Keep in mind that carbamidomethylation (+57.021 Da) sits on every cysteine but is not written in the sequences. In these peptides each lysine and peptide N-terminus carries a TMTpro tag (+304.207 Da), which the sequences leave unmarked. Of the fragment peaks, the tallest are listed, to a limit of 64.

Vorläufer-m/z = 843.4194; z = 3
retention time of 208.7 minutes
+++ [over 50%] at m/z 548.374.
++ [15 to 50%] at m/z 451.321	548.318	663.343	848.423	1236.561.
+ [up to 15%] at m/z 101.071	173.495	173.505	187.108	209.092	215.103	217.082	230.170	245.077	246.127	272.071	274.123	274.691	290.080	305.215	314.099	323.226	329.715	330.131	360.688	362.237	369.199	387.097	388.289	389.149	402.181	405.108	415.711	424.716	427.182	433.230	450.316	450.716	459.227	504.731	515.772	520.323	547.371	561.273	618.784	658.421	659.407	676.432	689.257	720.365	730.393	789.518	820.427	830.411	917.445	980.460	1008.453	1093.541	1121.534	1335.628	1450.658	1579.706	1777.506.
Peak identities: {"y1": 451.321, "y2": 548.374, "y2²⁺": 274.691, "y3": 676.432, "y4": 789.518, "b1": 362.237, "b2": 548.318, "b3": 663.343, "b4": 720.365, "b5": 848.423, "b6": 1008.453, "b7": 1121.534, "b8": 1236.561, "b9": 1335.628, "b10": 1450.658, "b11": 1579.706, "y3-H2O": 658.421, "y3-NH3": 659.407, "b5-H2O": 830.411, "a2": 520.323, "a5": 820.427, "a6": 980.460, "a7": 1093.541, "int DV-CO": 187.108, "int DV": 215.103, "int DE-CO": 217.082, "int DE": 245.077, "int CL-CO": 246.127, "int EC-H2O": 272.071, "int CL": 274.123, "int EC": 290.080, "int DVD": 330.131, "int DEC-H2O": 387.097, "int CLD": 389.149, "int QCL": 402.181, "int DEC": 405.108, "Imm-Q": 101.071, "whole tag": 305.215}
Ranking:
#1 GWN(deam)GQCLDVDECLQPK (prob. 99%)
Formula: C96[13C]14H172N24[15N]4O35S2; Precursor error: +1.2 ppm; Intensity explained: 77%; Protein's organism: Mus musculus; Precursor neutral mass: 2527.236 Da

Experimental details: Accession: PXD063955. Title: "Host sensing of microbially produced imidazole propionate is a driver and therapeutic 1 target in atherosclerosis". The sample originates from Mus musculus. Enzyme: trypsin. Peptides were fragmented with HCD and the spectra were recorded on Orbitrap Fusion.